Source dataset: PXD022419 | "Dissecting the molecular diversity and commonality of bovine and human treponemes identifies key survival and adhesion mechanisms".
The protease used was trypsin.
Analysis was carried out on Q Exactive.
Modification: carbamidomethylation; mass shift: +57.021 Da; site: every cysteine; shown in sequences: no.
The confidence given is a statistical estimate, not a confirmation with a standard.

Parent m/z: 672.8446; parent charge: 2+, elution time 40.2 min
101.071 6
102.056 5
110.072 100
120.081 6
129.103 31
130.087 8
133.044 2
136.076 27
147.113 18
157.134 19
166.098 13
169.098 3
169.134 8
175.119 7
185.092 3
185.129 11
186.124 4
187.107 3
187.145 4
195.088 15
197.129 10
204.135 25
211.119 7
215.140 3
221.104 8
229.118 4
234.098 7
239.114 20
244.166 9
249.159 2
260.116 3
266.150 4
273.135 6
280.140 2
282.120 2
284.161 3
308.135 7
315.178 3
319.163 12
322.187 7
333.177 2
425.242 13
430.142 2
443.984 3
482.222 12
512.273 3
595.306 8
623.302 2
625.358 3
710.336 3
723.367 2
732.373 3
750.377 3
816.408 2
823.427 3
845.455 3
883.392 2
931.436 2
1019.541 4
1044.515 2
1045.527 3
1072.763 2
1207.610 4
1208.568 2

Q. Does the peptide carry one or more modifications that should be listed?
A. No modifications to list.

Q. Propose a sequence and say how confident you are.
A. HTSPVLDLYDGK
Probability correct: 99%

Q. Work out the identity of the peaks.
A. 147.113 = y_1 +K; 204.135 = y_2 +G; 319.163 = y_3 +D; 482.222 = y_4 +Y; 595.306 = y_5 +L; 710.336 = y_6 +D; 823.427 = y_7 +L; 1019.541 = y_9 +PV; 1207.610 = y_11 +TS; 239.114 = b_2 +HT; 750.377 = b_7; 129.103 = y_1-H2O; 130.087 = y_1-NH3; 186.124 = y_2-H2O; 187.107 = y_2-NH3; 221.104 = b_2-H2O; 308.135 = b_3-H2O; 732.373 = b_7-H2O; 845.455 = b_8-H2O; 211.119 = a_2; 169.134 = int PV-CO; 185.092 = int SP; 197.129 = int PV; 229.118 = int LD; 266.150 = int SPV-H2O; 284.161 = int SPV; 425.242 = int PVLD; 110.072 = H immonium; 136.076 = Y immonium

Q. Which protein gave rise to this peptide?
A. Alcohol dehydrogenase iron-type/glycerol dehydrogenase GldA domain-containing protein (HMPREF9195_01866, A0AA87NKV4, Treponema medium), residues 100 to 111.

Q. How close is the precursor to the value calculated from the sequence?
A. We calculate m/z 672.8433, so the error is +1.9 ppm.